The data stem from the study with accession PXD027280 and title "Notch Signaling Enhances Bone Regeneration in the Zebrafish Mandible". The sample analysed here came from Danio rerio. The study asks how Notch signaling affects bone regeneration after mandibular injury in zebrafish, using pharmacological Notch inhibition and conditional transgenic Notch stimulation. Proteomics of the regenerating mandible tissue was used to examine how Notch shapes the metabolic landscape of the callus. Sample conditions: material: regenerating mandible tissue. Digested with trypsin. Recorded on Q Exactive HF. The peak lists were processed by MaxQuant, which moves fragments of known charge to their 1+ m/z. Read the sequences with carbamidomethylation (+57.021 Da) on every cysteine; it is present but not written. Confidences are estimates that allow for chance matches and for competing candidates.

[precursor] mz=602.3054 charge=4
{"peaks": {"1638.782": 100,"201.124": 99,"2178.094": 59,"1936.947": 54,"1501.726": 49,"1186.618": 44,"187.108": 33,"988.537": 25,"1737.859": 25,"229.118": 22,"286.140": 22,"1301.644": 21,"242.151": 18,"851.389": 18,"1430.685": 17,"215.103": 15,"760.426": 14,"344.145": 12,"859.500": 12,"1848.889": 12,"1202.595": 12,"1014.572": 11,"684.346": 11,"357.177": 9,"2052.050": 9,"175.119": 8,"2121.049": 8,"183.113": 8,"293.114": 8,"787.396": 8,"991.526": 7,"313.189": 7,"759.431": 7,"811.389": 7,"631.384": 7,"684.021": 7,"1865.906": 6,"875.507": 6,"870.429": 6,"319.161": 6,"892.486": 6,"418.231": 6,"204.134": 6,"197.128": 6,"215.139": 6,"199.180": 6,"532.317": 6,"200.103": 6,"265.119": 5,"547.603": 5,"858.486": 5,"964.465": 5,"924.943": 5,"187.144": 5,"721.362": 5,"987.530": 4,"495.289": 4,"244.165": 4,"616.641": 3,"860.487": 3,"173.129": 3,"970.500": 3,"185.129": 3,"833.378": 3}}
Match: DLGAIAQVHAEN(+0.98)GDIIAEEQRR (prob. 0.98)
Modified residues: deamidation on N12; Chemical formula: C100H164N32O37; Error: -0.4 ppm; Explained intensity: 65%; Protein: Dihydropyrimidinase-related protein 2b isoform X1 (dpysl2b, A0AC58GKC7); Position in protein: 261-282; Taxon: Danio rerio; Measured neutral mass: 2405.192 Da; Residues the ladder does not order: D1-L2, G13-D14, I15-R21
Matched peaks: 175.119 (y1); 185.129 (int(AI)); 200.103 (int(AQ)); 201.124 (a2); 229.118 (b2); 242.151 (int(LGA)); 286.140 (b3); 313.189 (int(IAQ)); 357.177 (b4); 684.021 (y18+++); 811.389 (y14-NH3++); 924.943 (y16-NH3++); 1014.572 (y8); 1186.618 (y10); 1301.644 (y11); 1430.685 (y12); 1501.726 (y13); 1638.782 (y14); 1737.859 (y15); 1848.889 (y16-NH3); 1865.906 (y16); 1936.947 (y17); 2178.094 (y20)